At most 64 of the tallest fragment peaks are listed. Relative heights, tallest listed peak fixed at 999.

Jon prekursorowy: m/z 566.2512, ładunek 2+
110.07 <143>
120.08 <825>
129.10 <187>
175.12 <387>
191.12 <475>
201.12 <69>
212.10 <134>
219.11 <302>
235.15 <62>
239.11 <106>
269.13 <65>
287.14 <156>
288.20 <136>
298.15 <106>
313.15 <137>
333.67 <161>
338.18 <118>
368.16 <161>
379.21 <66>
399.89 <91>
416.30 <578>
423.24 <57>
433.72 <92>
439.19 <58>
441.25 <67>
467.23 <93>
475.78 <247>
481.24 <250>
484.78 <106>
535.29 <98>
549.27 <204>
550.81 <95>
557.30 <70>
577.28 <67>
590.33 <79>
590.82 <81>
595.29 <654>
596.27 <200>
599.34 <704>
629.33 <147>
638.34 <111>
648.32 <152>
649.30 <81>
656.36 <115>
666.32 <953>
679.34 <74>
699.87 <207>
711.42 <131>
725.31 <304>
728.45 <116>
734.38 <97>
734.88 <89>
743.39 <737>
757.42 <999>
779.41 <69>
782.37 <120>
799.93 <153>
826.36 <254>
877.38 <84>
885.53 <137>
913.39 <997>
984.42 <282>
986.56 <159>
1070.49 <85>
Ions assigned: y1 +R 175.12; y2 +Y 338.18; y3 +E 467.23; y4 +E 596.27; y5 +E 725.31; y6 +T 826.36; y7 +S 913.39; y8 +A 984.42; b2 +FA 219.11; a2 191.12; immonium F 120.08
Possible identities:
1. FASTEEEYR | 90%
Molecular formula: C49H70N12O19 | Monoisotopic mass: 1130.4880 Da | Matched intensity: 30% | Backbone bonds with an ion: 8 of 8 | Protein match: Formate-dependent phosphoribosylglycinamide formyltransferase (purT, Q72E56) | Position in protein: 134-142 | Precursor neutral mass: 1130.488 Da | Residues whose order the peaks leave open: none
Apparently also in the isolation window: HTELNALSSNPNTKPEDIRK, 4+, precursor 566.80. Ions: b2 239.11; b3 368.16; y3 416.30; b4 481.24; b5 595.29; b6 666.32; y6 757.42; b7 779.41

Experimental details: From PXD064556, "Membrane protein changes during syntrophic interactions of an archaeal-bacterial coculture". The study covers Nitratidesulfovibrio vulgaris str. Hildenborough and Methanococcus maripaludis S2. Recorded for this sample: material: whole cells; medium: CCMA medium, anaerobic, 37 °C; time: stationary phase. The proteins were cleaved with trypsin. Spectra were recorded on Orbitrap Exploris 480 using HCD fragmentation.